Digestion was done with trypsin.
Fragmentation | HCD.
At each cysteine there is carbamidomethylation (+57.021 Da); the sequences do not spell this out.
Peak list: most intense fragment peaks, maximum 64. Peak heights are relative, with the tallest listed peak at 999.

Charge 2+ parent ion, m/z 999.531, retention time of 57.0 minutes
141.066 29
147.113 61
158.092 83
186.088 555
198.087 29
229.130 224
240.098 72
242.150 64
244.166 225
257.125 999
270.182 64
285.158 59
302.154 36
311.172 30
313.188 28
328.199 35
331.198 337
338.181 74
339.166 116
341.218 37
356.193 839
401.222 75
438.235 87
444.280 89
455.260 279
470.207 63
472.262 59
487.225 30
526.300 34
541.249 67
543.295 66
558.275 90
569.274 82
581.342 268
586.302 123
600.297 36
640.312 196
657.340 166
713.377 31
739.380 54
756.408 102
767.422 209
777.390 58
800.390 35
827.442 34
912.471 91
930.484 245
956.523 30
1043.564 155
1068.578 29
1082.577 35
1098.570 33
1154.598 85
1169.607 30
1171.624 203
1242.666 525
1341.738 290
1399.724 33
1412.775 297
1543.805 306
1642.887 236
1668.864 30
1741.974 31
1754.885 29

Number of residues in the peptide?
It has 18 residues.

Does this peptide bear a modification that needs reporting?
No modifications to list.

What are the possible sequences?
NAAVVMAVAQLYWHISPK (probable, 90%)

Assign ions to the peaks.
257.13 b3+ | 356.19 b4+ | 186.09 b2+ | 1242.67 y10+ | 331.20 y3+ | 1543.81 y13+ | 1412.78 y12+ | 1341.74 y11+ | 455.26 b5+ | 581.34 y5+ | 930.48 y7+ | 1642.89 y14+ | 244.17 y2+ | 229.13 a3+ | 767.42 y6+ | 1171.62 y9+ | 640.31 b7-NH3+ | 657.34 b7+ | 1043.56 y8+ | 586.30 b6+ | 339.17 b4-NH3+ | 756.41 b8+ | 912.47 y7-H2O+ | 444.28 y4+ | 438.24 b5-NH3+ | 1154.60 y9-NH3+ | 158.09 a2+ | 569.27 b6-NH3+ | 401.22 int. AVVM | 338.18 b4-H2O+ | 240.10 b3-NH3+ | 242.15 int. QL | 270.18 int. AVV | 147.11 y1+ | 739.38 b8-NH3+ | 341.22 int. AAVV | 302.15 int. VMA | 600.30 int. LYWH | 328.20 a4+ | 827.44 b9+ | 1399.72 b13-H2O+ | 1754.89 b16+ | 1068.58 b11+ | 313.19 y3-H2O+

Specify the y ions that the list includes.
y1, y2, y3, y4, y5, y6, y7, y8, y9, y10, y11, y12, y13 and y14.

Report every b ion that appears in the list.
b2, b3, b4, b5, b6, b7, b8, b9, b11 and b16.

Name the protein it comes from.
AP-3 complex subunit beta-1 (AP3B1, O00203), residues 312 to 329.